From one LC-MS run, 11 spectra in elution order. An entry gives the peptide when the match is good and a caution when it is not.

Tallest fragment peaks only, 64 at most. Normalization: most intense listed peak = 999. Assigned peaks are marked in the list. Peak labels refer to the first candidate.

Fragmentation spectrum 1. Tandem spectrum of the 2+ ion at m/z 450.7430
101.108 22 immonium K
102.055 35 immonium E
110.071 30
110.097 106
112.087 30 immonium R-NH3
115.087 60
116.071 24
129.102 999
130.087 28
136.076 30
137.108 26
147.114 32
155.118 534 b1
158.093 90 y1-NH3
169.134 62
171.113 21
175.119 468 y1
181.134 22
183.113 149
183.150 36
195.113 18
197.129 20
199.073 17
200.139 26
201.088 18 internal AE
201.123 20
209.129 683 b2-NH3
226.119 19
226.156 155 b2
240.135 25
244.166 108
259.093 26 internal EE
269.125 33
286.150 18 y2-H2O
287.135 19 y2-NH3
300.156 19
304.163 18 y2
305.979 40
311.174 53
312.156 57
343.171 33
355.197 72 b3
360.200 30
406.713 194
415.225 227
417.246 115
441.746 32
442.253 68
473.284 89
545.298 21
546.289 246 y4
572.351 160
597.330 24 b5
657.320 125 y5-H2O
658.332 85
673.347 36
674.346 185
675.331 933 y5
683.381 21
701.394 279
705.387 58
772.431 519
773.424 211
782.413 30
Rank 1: (+26.02)-KAELEER (0.65)

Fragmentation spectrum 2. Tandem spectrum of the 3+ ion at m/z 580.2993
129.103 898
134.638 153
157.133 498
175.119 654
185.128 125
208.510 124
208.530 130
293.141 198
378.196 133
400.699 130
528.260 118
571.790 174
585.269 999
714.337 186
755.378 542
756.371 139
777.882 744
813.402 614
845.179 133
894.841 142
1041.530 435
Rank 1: unassigned

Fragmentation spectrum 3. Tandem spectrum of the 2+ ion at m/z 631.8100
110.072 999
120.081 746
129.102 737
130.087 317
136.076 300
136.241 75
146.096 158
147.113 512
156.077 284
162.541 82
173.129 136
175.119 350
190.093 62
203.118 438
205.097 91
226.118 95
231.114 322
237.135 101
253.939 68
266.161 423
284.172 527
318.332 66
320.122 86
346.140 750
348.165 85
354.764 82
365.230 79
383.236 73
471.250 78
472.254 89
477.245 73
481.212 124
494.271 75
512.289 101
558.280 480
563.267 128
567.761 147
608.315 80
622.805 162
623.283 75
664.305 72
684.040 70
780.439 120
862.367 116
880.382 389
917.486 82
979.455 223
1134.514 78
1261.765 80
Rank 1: unidentified

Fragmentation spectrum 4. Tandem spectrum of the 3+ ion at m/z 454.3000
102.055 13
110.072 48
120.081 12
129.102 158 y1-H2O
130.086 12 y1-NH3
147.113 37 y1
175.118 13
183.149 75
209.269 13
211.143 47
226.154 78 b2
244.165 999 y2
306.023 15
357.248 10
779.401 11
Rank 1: KPAKPQPKLKPK selected as M+1 (0.75)

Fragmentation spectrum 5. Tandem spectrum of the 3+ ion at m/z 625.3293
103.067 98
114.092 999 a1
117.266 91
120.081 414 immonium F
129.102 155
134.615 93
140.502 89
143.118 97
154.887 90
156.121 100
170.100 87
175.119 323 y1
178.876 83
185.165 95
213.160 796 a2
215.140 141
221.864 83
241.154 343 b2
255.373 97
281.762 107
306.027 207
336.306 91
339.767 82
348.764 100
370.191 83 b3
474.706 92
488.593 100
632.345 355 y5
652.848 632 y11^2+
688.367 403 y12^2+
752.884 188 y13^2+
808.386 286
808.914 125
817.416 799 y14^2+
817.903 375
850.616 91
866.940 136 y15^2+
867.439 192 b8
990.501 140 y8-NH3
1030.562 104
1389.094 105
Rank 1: (+42.01)-VVEEAPSIFLDAETRR (0.85)
PTMs: acetylation on the N-terminus
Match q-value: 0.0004
Protein match: Propionyl-CoA carboxylase alpha chain, mitochondrial (PCCA, P05165)
Organism: Homo sapiens
Residues the ladder does not order: P6-I8, F9-D11, A12-R15

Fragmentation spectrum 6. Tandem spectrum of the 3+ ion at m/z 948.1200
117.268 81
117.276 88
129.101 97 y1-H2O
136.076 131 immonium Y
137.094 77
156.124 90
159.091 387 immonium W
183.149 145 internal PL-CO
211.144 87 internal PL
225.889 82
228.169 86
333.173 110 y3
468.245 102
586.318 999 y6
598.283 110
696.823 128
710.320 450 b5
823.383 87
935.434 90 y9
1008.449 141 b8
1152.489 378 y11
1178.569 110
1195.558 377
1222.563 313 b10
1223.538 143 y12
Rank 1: NREFYPSNLTPLWAGC(+57.02)FSDPGVADK selected as M+1 (0.90)
PTMs: carbamidomethylation on C16
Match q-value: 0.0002
Protein match: Trehalase (TREH, O43280)
Organism: Homo sapiens
Residues the ladder does not order: N1-Y5, P6-N8, L9-T10, P11-W13, G15-C16, F17-D19, P20-V22, A23-K25

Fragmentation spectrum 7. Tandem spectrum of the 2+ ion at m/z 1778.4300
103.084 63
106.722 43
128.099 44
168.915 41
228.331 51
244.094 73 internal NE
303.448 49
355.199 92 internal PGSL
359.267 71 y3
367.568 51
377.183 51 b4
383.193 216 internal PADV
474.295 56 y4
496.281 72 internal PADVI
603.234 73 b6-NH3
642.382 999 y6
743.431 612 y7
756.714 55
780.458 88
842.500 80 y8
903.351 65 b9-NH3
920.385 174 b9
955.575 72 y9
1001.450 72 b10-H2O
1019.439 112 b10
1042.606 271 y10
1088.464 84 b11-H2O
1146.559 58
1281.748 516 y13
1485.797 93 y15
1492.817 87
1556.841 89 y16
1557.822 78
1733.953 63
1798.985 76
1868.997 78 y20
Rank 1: ASFANEDGQVSPGSLLLAGAIAGM(+15.99)PAASLVTPADVIK selected as M+1 (0.90)
PTMs: oxidation on M24
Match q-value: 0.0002
Protein match: Electrogenic aspartate/glutamate antiporter SLC25A13, mitochondrial (SLC25A13, Q9UJS0)
Organism: Homo sapiens
Residues the ladder does not order: A1-A4, N5-Q9, S11-L17, A18-I21, G23-M24, P25-A27, P32-A33, V35-K37

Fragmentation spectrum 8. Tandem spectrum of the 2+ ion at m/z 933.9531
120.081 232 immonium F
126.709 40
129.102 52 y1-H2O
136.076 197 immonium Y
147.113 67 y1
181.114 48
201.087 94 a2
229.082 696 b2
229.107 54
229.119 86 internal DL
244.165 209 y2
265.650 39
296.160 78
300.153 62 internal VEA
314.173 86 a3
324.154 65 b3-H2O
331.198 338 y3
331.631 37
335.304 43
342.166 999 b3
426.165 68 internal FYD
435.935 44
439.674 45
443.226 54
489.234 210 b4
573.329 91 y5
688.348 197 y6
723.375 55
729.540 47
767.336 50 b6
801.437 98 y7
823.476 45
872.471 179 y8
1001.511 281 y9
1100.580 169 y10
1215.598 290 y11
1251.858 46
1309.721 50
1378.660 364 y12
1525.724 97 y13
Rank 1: (+42.01)-ADLFYDVEALDLESPK (0.85)
PTMs: acetylation on the N-terminus
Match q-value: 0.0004
Protein match: Histidine-rich glycoprotein (HRG, P04196)
Organism: Homo sapiens
Residues the ladder does not order: A1-D2, L12-E13

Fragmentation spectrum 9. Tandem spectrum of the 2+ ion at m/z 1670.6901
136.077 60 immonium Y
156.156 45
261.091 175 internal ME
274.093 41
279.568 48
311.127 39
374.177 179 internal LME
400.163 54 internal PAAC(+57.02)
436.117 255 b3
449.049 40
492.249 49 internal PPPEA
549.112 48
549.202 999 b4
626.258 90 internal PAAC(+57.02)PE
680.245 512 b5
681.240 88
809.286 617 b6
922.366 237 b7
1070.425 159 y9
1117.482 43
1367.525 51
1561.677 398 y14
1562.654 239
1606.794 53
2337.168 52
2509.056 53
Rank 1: C(+39.99)EYLMELMTPAAC(+57.02)PEPPPEAPTEDDHDEL (0.40)

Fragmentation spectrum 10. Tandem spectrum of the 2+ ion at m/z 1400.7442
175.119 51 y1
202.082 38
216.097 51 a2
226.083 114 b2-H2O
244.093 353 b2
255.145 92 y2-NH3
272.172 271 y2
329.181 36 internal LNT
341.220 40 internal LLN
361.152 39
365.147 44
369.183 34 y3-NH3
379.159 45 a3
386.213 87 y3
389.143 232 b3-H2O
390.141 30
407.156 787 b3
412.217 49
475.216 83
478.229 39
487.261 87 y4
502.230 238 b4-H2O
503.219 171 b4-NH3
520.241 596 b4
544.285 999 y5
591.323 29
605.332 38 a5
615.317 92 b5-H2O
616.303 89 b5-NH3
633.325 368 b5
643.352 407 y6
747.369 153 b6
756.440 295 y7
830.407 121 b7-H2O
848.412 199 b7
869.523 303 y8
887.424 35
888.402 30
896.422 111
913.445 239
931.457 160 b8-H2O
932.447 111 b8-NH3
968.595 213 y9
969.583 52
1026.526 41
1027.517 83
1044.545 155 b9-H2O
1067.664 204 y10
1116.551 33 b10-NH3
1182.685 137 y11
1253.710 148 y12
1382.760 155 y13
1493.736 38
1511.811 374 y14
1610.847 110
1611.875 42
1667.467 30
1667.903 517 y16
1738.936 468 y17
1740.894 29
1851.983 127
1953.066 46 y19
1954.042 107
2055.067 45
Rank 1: (+42.01)-SNYLLNTTIAGVEEADVVLLVGTNPR (0.90)
PTMs: acetylation on the N-terminus
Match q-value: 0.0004
Protein match: NADH-ubiquinone oxidoreductase 75 kDa subunit, mitochondrial (NDUFS1, P28331)
Organism: Homo sapiens
Residues the ladder does not order: S1-N2, T8-I9, G11-V12

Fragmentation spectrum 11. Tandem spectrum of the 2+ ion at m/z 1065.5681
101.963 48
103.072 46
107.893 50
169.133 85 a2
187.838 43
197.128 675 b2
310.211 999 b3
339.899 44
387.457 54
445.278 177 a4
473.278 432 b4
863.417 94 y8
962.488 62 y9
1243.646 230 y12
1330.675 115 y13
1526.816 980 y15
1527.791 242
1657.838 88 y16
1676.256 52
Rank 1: (+26.02)-VAIYMPVSPLAVAAMLAC(+57.02)AR (0.40)

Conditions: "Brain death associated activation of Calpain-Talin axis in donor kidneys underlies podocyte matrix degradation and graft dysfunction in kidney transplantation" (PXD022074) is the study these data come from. Sample organism: Homo sapiens. The study asks whether proteolytic degradation of podocyte cytoskeletal proteins in kidneys donated after brain death relates to post-transplant graft dysfunction. Pooled donor kidney biopsies from suboptimal and good outcome groups were separated by SDS-PAGE, and gel lanes were cut into slices for protein topography and migration analysis (PROTOMAP). Each pool was run in two aliquot lanes. The sample: run type: fraction series; material: kidney cortex biopsy, pooled; fraction: gel slice 10. Peptides were generated by digestion with trypsin. Instrument of acquisition: Q Exactive HF.